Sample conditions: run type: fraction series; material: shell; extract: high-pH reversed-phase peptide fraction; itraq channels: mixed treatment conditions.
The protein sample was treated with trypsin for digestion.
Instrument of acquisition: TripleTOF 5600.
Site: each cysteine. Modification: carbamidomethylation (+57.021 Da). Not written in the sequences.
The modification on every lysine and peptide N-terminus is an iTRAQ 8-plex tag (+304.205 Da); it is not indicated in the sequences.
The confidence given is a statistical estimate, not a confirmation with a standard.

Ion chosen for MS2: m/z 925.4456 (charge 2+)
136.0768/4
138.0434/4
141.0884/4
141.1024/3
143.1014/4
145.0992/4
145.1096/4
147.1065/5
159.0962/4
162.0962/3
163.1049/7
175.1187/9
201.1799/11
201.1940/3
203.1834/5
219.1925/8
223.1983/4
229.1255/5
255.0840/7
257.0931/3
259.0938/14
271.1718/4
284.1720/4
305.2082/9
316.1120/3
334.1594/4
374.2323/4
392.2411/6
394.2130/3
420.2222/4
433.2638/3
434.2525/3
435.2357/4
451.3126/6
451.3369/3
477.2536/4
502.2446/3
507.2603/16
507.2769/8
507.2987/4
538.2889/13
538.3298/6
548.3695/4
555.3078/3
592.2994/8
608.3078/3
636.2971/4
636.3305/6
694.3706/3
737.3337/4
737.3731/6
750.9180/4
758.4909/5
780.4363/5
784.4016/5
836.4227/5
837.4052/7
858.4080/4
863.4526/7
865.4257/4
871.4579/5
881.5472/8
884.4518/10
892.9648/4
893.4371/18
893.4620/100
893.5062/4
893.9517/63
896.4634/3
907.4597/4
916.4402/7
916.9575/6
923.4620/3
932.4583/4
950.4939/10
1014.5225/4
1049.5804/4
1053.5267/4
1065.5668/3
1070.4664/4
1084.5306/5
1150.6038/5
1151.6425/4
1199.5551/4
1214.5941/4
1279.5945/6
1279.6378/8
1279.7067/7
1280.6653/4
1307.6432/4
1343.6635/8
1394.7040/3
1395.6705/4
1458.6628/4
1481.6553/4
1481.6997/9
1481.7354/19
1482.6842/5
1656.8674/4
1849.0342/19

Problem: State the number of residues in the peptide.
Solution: 13 residues.

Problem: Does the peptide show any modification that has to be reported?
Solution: Yes. The peptide carries the following: oxidation on M7.

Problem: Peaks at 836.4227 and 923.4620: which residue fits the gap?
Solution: Difference 87.0393, in line with serine (S) (residue mass 87.0320).

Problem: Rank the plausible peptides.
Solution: SDETVSM(ox)IESYLR
Conf.: near certain, 99%
Competing matches: n/a

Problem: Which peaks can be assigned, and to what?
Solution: y1 (175.1187) | y4 (538.2889) | y6 (780.4363) | y8 (1014.5225) | y10 (1214.5941) | y11 (1343.6635) | y12 (1458.6628) | b1 (392.2411) | b2 (507.2769) | b3 (636.3305) | b4 (737.3731) | b5 (836.4227) | b6 (923.4620) | b7 (1070.4664) | y2-NH3 (271.1718) | y3-NH3 (434.2525) | y7-CH4SO (863.4526) | y8-CH4SO (950.4939) | y10-CH4SO (1150.6038) | y11-CH4SO (1279.6378) | a3 (608.3078) | precursor-CH4SO++ (893.4620) | precursor-H2O++ (916.4402) | precursor-NH3++ (916.9575) | imm. Y (136.0768) | tag ion (305.2082) | precursor-CH4SO++ iso1 (893.9517)

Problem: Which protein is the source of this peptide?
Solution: Aconitate hydratase (Ahy_Scaffold1g107159, A0A444WUR2), residues 332 to 344.